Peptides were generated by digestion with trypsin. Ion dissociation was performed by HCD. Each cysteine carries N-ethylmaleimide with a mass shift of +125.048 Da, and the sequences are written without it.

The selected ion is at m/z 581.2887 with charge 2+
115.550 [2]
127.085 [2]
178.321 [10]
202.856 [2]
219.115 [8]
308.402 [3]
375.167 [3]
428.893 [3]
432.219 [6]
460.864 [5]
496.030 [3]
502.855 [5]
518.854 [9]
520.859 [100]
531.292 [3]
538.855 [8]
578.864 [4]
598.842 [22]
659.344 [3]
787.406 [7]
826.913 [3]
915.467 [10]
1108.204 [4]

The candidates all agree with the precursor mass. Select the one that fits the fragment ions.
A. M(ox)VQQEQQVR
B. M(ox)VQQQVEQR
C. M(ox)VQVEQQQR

The answer is M(ox)VQQQVEQR, option B.

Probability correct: 0.99
Fragment assignments: [(432.219, "y3"), (531.292, "y4"), (659.344, "y5"), (787.406, "y6"), (915.467, "y7"), (375.167, "b3"), (219.115, "a2")]